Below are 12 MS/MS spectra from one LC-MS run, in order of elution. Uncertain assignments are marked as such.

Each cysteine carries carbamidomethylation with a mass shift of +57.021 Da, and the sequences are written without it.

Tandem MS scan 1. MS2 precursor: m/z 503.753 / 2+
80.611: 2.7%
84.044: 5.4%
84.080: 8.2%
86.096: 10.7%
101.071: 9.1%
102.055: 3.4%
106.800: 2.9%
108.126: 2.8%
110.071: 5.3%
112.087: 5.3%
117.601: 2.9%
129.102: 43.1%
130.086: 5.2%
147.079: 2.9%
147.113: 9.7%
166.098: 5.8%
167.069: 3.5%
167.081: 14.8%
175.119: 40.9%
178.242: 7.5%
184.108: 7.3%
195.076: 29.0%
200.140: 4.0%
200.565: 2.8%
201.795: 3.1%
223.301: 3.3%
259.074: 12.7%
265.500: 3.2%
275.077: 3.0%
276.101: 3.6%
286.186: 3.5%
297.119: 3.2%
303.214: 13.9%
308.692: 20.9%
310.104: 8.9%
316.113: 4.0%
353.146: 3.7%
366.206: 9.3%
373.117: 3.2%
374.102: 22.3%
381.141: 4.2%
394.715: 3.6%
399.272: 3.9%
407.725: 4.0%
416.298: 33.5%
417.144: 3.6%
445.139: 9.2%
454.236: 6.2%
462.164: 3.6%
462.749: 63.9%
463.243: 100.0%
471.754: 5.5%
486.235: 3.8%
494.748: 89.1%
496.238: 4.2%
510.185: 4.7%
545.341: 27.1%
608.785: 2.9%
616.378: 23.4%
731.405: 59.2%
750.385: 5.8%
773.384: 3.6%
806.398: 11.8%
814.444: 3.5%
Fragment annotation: 175.119 (y(1)), 303.214 (y(2)), 416.298 (y(3)), 545.341 (y(4)), 616.378 (y(5)), 308.692 (y(5)++), 731.405 (y(6)), 366.206 (y(6)++), 276.101 (b(2)), 462.164 (b(4)), 286.186 (y(2)-NH3), 399.272 (y(3)-NH3), 814.444 (y(7)-CH4SO), 259.074 (b(2)-NH3), 373.117 (b(3)-H2O), 374.102 (b(3)-NH3), 445.139 (b(4)-NH3), 101.071 (a(1)), 471.754 (precursor-CH4SO++), 494.748 (precursor-H2O++), 316.113 (int DAE), 84.044 (imm E-H2O), 84.080 (imm K-NH3), 86.096 (imm L/I), 102.055 (imm E), 112.087 (imm R-NH3)
Match: QM[Oxidation]DAELKR (0.99)
Explained intensity: 52%
Bond coverage: 6 of 7
Taxon: Prevotella intermedia
Neutral mass: 1005.491 Da

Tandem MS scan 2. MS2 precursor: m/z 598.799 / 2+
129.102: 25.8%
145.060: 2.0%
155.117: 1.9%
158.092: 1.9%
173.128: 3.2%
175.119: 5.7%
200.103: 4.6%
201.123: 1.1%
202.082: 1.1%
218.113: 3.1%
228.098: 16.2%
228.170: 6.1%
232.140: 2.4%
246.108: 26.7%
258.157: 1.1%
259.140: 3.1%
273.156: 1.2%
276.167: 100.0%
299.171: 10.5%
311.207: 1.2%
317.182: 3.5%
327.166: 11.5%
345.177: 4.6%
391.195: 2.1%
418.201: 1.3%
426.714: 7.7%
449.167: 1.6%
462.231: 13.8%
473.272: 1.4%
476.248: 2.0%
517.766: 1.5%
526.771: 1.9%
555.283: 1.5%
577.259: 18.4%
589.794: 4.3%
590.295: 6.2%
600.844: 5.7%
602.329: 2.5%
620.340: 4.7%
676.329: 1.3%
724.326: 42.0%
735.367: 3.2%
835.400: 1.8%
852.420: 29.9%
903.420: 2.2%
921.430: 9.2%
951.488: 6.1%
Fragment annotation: 175.119 (y(1)), 276.167 (y(2)), 391.195 (y(3)), 462.231 (y(4)), 577.259 (y(5)), 724.326 (y(6)), 852.420 (y(7)), 426.714 (y(7)++), 951.488 (y(8)), 476.248 (y(8)++), 526.771 (y(9)++), 555.283 (y(10)++), 145.060 (b(2)), 246.108 (b(3)), 345.177 (b(4)), 473.272 (b(5)), 620.340 (b(6)), 735.367 (b(7)), 921.430 (b(9)), 158.092 (y(1)-NH3), 258.157 (y(2)-H2O), 259.140 (y(2)-NH3), 835.400 (y(7)-NH3), 418.201 (y(7)-NH3++), 517.766 (y(9)-H2O++), 228.098 (b(3)-H2O), 327.166 (b(4)-H2O), 602.329 (b(6)-H2O), 903.420 (b(9)-H2O), 218.113 (a(3)), 317.182 (a(4)), 589.794 (precursor-H2O++), 173.128 (int TV-CO), 201.123 (int TV), 228.170 (int VK), 449.167 (int FDAD), 590.295 (precursor-H2O++ 13C)
Match: SGTVKFDADTR (0.99)
Explained intensity: 86%
Bond coverage: 10 of 10
Neutral mass: 1195.583 Da

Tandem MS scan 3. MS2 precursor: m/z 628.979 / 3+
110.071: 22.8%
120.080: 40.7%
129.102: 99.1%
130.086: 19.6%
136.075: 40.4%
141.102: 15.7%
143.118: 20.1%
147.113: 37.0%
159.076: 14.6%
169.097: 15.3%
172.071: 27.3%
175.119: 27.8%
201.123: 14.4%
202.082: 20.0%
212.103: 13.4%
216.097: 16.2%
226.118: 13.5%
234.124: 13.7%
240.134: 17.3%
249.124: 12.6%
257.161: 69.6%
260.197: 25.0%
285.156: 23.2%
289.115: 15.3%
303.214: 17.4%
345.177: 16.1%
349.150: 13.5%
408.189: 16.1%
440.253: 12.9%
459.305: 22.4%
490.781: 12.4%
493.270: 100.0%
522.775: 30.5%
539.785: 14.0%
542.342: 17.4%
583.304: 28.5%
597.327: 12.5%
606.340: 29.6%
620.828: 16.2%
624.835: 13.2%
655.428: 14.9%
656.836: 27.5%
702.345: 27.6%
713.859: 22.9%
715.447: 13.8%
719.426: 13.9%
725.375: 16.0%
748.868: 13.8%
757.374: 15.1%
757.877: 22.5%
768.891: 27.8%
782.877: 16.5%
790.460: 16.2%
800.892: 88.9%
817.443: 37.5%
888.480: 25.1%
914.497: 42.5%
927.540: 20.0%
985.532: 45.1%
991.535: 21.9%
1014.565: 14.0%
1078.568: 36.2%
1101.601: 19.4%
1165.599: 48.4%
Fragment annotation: 147.113 (y(1)), 303.214 (y(2)), 459.305 (y(4)), 606.340 (y(5)), 719.426 (y(6)), 790.460 (y(7)), 991.535 (y(9)), 1078.568 (y(10)), 539.785 (y(10)++), 1165.599 (y(11)), 583.304 (y(11)++), 656.836 (y(12)++), 713.859 (y(13)++), 757.374 (y(14)++), 800.892 (y(15)++), 172.071 (b(3)), 285.156 (b(4)), 129.102 (y(1)-H2O), 130.086 (y(1)-NH3), 542.342 (y(5)-CH4SO), 655.428 (y(6)-CH4SO), 927.540 (y(9)-CH4SO), 1014.565 (y(10)-CH4SO), 1101.601 (y(11)-CH4SO), 624.835 (y(12)-CH4SO++), 725.375 (y(14)-CH4SO++), 748.868 (y(14)-NH3++), 768.891 (y(15)-CH4SO++), 257.161 (a(4)), 289.115 (int SSN), 345.177 (int GLSS), 349.150 (int SNF), 120.080 (imm F), 757.877 (y(14)++ 13C)
Match: GGGLSSNFSSSNAIM[Oxidation]GVRK (0.99)
Explained intensity: 57%
Bond coverage: 14 of 18
Neutral mass: 1883.915 Da

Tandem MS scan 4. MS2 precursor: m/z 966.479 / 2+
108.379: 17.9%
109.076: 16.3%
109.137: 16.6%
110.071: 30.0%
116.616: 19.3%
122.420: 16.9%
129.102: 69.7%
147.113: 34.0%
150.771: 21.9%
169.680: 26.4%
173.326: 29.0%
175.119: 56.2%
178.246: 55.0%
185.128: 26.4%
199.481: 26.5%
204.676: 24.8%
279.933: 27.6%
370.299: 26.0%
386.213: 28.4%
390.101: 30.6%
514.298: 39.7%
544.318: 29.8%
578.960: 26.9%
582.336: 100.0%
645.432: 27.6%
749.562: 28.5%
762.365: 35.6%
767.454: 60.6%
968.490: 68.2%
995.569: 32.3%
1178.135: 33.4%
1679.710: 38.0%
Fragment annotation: 175.119 (y(1)), 386.213 (y(3)), 582.336 (y(5)), 767.454 (y(7)), 995.569 (y(9)), 185.128 (b(2))
Match: AITWM[Oxidation]NGM[Oxidation]IDGKPVNPR (0.90)
Explained intensity: 27%
Bond coverage: 6 of 16
Neutral mass: 1930.943 Da

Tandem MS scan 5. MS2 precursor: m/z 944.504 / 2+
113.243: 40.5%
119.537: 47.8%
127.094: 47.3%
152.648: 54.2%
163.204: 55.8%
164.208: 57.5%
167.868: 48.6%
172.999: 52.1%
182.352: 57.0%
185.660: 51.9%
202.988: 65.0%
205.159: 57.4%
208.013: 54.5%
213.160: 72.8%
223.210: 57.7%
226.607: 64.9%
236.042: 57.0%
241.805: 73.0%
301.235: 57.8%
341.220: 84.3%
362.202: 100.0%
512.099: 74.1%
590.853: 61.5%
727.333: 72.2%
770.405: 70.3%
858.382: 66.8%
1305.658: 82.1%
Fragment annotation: 362.202 (y(3)), 1305.658 (y(11)), 213.160 (b(2)), 341.220 (b(3))
Match: VLQLEAVACKDWLTNK (0.90)
Explained intensity: 20%
Bond coverage: 4 of 15
Taxon: Prevotella intermedia
Neutral mass: 1886.993 Da

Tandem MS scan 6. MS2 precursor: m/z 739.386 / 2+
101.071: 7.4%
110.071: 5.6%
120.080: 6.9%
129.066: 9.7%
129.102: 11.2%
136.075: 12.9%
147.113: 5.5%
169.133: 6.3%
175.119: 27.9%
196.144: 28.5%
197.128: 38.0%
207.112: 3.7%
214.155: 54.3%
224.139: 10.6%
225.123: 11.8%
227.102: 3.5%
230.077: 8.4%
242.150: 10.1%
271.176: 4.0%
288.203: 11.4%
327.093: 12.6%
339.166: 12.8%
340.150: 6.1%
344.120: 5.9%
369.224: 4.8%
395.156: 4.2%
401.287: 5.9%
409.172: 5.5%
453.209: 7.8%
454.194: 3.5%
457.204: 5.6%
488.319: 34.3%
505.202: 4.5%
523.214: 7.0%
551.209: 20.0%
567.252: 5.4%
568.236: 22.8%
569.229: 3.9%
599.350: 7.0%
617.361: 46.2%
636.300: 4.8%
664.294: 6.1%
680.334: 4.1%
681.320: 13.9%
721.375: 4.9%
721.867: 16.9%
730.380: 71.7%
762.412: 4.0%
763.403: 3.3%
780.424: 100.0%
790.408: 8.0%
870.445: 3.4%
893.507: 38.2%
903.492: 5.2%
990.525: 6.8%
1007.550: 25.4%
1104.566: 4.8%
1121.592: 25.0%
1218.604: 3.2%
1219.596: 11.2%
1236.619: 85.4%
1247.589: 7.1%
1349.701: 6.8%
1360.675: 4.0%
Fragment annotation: 175.119 (y(1)), 288.203 (y(2)), 401.287 (y(3)), 488.319 (y(4)), 617.361 (y(5)), 780.424 (y(6)), 893.507 (y(7)), 1007.550 (y(8)), 1121.592 (y(9)), 1236.619 (y(10)), 1349.701 (y(11)), 242.150 (b(2)), 271.176 (y(2)-NH3), 599.350 (y(5)-H2O), 762.412 (y(6)-H2O), 763.403 (y(6)-NH3), 990.525 (y(8)-NH3), 1104.566 (y(9)-NH3), 1218.604 (y(10)-H2O), 1219.596 (y(10)-NH3), 224.139 (b(2)-H2O), 225.123 (b(2)-NH3), 339.166 (b(3)-H2O), 340.150 (b(3)-NH3), 453.209 (b(4)-H2O), 454.194 (b(4)-NH3), 567.252 (b(5)-H2O), 568.236 (b(5)-NH3), 680.334 (b(6)-H2O), 681.320 (b(6)-NH3), 101.071 (a(1)), 214.155 (a(2)), 730.380 (precursor-H2O++), 230.077 (int DN), 344.120 (int DNN), 457.204 (int IDNN), 136.075 (imm Y)
Match: QIDNNLYESLLR (0.99)
Explained intensity: 75%
Bond coverage: 11 of 11
Neutral mass: 1476.757 Da

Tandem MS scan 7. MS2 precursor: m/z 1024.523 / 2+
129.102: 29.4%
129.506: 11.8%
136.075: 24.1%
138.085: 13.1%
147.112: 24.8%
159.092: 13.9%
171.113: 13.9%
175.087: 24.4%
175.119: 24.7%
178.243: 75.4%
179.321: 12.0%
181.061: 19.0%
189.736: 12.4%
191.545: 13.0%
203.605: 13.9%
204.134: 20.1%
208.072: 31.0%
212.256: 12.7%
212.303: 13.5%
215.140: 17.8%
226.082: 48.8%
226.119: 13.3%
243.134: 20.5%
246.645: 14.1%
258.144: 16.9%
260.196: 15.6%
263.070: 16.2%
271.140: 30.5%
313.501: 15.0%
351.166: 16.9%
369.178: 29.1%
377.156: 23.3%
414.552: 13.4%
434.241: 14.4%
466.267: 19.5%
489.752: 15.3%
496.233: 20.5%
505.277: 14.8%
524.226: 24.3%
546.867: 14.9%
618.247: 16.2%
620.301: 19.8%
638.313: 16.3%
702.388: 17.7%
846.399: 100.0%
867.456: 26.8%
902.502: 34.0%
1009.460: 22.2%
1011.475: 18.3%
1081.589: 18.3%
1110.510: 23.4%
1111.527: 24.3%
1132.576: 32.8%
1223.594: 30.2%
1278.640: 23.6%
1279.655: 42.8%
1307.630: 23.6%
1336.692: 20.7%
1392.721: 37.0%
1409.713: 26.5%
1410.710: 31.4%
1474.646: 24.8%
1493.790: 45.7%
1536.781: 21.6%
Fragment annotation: 147.112 (y(1)), 434.241 (y(3)), 505.277 (y(4)), 620.301 (y(5)), 846.399 (y(7)), 1009.460 (y(8)), 1110.510 (y(9)), 1223.594 (y(10)), 243.134 (b(2)), 129.102 (y(1)-H2O), 215.140 (a(2)), 271.140 (int NGV), 136.075 (imm Y), 159.092 (imm W)
Match: IENGVAQLLTYPEDATWK (0.99)
Explained intensity: 25%
Bond coverage: 9 of 17
Neutral mass: 2047.031 Da

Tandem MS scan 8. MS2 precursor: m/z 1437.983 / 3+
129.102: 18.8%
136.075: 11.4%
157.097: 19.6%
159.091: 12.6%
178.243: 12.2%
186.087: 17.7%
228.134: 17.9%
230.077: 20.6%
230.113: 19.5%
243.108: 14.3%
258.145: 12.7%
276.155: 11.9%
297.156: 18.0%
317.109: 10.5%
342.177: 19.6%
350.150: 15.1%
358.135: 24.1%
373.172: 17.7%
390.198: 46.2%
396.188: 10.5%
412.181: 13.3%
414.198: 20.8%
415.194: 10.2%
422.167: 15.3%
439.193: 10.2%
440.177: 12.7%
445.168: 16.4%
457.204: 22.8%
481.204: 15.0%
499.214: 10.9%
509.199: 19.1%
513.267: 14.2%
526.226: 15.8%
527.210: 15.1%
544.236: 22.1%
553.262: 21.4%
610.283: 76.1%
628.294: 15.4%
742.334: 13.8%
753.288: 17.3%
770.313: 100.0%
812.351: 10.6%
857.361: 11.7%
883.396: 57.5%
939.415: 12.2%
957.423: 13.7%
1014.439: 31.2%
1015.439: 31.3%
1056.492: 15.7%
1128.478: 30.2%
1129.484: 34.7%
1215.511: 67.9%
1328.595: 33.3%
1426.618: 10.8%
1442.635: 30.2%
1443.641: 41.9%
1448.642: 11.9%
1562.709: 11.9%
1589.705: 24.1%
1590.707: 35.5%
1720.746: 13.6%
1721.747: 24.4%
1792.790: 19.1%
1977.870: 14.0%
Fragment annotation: 276.155 (y(2)), 390.198 (y(3)), 553.262 (y(4)), 610.283 (y(5)), 770.313 (y(6)), 883.396 (y(7)), 1014.439 (y(8)), 1128.478 (y(9)), 1215.511 (y(10)), 1328.595 (y(11)), 1442.635 (y(12)), 1589.705 (y(13)), 157.097 (b(2)), 228.134 (b(3)), 342.177 (b(4)), 457.204 (b(5)), 544.236 (b(6)), 742.334 (b(8)), 957.423 (b(10)), 1056.492 (b(11)), 258.145 (y(2)-H2O), 373.172 (y(3)-NH3), 753.288 (y(6)-NH3), 499.214 (y(8)-NH3++), 439.193 (b(5)-H2O), 440.177 (b(5)-NH3), 526.226 (b(6)-H2O), 527.210 (b(6)-NH3), 939.415 (b(10)-H2O), 1426.618 (b(26)-H2O++), 129.102 (a(2)), 186.087 (int AN), 230.077 (int ND), 243.108 (int GAN), 317.109 (int NDS), 358.135 (int GAND), 414.198 (int PTSQ), 513.267 (int PTSQV), 628.294 (int PTSQVD), 136.075 (imm Y), 159.091 (imm W), 1015.439 (y(8) 13C), 1129.484 (y(9) 13C), 1443.641 (y(12) 13C), 1590.707 (y(13) 13C)
Match: VGANDSPTSQVDNDNKYW[Oxidation]IAQGQAM[Oxidation]FNLSNMLCGYNEK (0.90)
Explained intensity: 80%
Bond coverage: 20 of 37
Neutral mass: 4310.927 Da

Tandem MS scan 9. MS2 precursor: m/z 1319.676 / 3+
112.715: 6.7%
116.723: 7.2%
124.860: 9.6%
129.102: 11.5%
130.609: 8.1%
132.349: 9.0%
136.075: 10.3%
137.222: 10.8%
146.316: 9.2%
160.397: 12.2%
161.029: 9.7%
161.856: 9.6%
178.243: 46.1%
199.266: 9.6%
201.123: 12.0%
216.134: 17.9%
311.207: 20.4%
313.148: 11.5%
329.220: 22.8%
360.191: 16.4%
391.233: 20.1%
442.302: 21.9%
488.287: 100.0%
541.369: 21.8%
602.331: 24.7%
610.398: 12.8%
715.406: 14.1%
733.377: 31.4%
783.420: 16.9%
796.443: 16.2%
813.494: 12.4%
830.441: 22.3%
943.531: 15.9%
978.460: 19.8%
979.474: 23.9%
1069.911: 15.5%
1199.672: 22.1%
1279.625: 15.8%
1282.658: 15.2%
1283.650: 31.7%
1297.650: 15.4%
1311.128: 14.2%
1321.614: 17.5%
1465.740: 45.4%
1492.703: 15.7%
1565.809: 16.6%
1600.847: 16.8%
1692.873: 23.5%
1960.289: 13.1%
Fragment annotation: 391.233 (y(3)), 488.287 (y(4)), 602.331 (y(5)), 715.406 (y(6)), 830.441 (y(7)), 943.531 (y(8)), 1465.740 (y(13)), 733.377 (y(13)++), 1692.873 (y(16)), 1600.847 (b(17)), 129.102 (y(1)-H2O), 136.075 (imm Y)
Match: TKLIVTNGGSAGVSSIDYTIATDGAVGAEQHLDINPPFK (0.60)
Neutral mass: 3956.006 Da

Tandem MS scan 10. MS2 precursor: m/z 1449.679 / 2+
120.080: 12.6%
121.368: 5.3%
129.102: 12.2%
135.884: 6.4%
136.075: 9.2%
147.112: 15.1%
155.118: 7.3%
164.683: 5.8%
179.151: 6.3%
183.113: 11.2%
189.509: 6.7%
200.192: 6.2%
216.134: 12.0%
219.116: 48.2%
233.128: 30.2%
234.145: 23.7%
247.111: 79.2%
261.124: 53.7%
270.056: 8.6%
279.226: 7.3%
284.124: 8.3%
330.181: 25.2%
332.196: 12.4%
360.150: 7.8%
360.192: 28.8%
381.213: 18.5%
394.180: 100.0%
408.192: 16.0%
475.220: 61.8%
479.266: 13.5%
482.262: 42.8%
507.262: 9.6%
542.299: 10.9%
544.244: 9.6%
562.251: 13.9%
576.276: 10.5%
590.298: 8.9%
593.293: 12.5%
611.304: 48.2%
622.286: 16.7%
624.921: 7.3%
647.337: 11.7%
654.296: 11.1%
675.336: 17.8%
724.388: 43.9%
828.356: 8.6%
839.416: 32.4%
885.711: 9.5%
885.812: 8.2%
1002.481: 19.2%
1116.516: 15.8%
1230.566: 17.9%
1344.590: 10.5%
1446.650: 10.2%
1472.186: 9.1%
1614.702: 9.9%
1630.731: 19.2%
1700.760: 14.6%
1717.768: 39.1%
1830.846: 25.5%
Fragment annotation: 147.112 (y(1)), 234.145 (y(2)), 381.213 (y(3)), 482.262 (y(4)), 611.304 (y(5)), 724.388 (y(6)), 839.416 (y(7)), 1002.481 (y(8)), 1116.516 (y(9)), 1230.566 (y(10)), 1630.731 (y(14)), 1717.768 (y(15)), 1830.846 (y(16)), 247.111 (b(2)), 394.180 (b(3)), 654.296 (b(5)), 129.102 (y(1)-H2O), 216.134 (y(2)-H2O), 593.293 (y(5)-H2O), 183.113 (b(2)-CH4SO), 330.181 (b(3)-CH4SO), 590.298 (b(5)-CH4SO), 219.116 (a(2)), 233.128 (int PY-CO), 261.124 (int PY), 360.192 (int PYV), 408.192 (int FPY), 475.220 (int PYVD), 507.262 (int VFPY), 562.251 (int PYVDS), 675.336 (int PYVDSL), 120.080 (imm F), 136.075 (imm Y)
Match: M[Oxidation]VFPYVDSLLSGQTNNNYDIETFSK (0.99)
Explained intensity: 79%
Bond coverage: 16 of 24
Neutral mass: 2897.343 Da

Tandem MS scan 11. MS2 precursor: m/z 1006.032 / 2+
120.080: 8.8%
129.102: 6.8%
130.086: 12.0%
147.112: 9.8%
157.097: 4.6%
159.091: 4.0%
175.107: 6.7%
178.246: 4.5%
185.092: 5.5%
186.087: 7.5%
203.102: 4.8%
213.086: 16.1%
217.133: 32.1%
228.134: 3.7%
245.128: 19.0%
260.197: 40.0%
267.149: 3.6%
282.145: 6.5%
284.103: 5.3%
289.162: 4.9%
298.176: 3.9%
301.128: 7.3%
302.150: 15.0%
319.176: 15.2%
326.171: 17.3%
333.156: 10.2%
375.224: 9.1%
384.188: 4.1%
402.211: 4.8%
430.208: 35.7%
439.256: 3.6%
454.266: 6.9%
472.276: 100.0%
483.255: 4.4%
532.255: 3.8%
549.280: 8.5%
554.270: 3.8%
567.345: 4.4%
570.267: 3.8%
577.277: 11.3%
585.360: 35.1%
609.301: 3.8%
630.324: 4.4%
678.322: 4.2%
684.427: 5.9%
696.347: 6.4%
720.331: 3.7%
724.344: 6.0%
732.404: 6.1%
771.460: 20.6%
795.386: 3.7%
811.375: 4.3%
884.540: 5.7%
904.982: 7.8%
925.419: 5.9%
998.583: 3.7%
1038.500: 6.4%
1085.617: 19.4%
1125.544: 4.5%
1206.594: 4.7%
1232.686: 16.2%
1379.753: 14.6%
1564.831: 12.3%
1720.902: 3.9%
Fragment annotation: 147.112 (y(1)), 260.197 (y(2)), 375.224 (y(3)), 472.276 (y(4)), 585.360 (y(5)), 684.427 (y(6)), 771.460 (y(7)), 884.540 (y(8)), 998.583 (y(9)), 1085.617 (y(10)), 1232.686 (y(11)), 1379.753 (y(12)), 1564.831 (y(14)), 904.982 (y(16)++), 203.102 (b(2)), 129.102 (y(1)-H2O), 130.086 (y(1)-NH3), 454.266 (y(4)-H2O), 567.345 (y(5)-H2O), 185.092 (b(2)-H2O), 282.145 (b(3)-H2O), 175.107 (a(2)), 186.087 (int GQ), 213.086 (int PD), 217.133 (int PF-CO), 228.134 (int NI), 245.128 (int PF), 302.150 (int PFG), 326.171 (int LPD), 333.156 (int FGQ), 430.208 (int PFGQ), 439.256 (int LPDL), 577.277 (int PFGQF), 724.344 (int PFGQFF), 120.080 (imm F)
Match: TTPFGQFFSNISVLPDLK (0.99)
Explained intensity: 78%
Bond coverage: 14 of 17
Neutral mass: 2010.049 Da

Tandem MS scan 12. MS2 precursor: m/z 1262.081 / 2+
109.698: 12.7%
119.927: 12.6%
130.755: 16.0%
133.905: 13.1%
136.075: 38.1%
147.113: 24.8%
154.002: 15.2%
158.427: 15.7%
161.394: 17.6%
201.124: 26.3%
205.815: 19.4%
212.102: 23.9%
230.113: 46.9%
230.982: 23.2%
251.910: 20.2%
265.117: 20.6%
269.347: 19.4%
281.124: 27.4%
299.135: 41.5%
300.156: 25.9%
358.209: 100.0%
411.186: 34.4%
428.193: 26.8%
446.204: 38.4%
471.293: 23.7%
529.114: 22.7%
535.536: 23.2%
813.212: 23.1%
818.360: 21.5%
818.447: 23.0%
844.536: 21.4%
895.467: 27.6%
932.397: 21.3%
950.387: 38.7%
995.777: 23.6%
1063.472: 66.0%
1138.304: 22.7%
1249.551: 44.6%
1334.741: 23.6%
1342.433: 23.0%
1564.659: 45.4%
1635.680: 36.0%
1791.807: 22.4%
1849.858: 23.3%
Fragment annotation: 950.387 (b(7)), 1063.472 (b(8)), 1249.551 (b(9)), 1564.659 (b(12)), 1635.680 (b(13)), 265.117 (a(2)), 300.156 (int IAD), 136.075 (imm Y)
Match: EYYDLEHLWEDAALTQIADLD (0.90)
Explained intensity: 25%
Bond coverage: 5 of 20
Taxon: Prevotella intermedia
Neutral mass: 2522.147 Da

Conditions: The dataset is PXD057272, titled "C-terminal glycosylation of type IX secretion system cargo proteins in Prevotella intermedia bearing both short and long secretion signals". Sample species: Prevotella intermedia ATCC 25611 = DSM 20706. Experimental condition: strain: ATCC 25611; medium: brain-heart infusion and tryptic soy broth with hemin, vitamin K and cysteine; time: 24 h growth. The peptides result from digestion with trypsin. The instrument was Orbitrap Fusion Lumos.